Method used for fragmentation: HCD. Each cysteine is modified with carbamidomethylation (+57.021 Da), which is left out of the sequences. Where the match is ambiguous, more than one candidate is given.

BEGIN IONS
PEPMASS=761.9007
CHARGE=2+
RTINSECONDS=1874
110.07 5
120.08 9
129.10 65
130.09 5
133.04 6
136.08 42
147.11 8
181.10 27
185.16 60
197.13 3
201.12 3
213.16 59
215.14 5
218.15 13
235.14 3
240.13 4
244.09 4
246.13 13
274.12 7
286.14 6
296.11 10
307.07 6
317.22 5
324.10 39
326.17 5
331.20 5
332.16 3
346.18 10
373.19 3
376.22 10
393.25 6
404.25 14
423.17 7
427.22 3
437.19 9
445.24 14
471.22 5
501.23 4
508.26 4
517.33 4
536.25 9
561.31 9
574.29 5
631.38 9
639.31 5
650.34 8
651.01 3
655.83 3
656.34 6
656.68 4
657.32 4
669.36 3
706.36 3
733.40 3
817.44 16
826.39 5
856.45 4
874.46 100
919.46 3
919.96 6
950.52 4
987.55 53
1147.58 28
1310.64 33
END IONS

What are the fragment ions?
147.11 (y1), 218.15 (y2), 317.22 (y3), 404.25 (y4), 517.33 (y5), 631.38 (y6), 817.44 (y8), 874.46 (y9), 987.55 (y10), 1147.58 (y11), 574.29 (y11^2), 1310.64 (y12), 655.83 (y12^2), 213.16 (b2), 376.22 (b3), 536.25 (b4), 706.36 (b6), 129.10 (y1-18), 130.09 (y1-17), 201.12 (y2-17), 856.45 (y9-18), 185.16 (a2), 508.26 (a4), 244.09 (int. EN), 246.13 (int. CI-28), 274.12 (int. CI), 296.11 (int. YC-28), 324.10 (int. YC), 423.17 (int. VYC), 437.19 (int. YCI), 133.04 (C(cam) immonium), 136.08 (Y immonium)

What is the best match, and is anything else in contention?
IVYCIGGENLSVAK (0.99)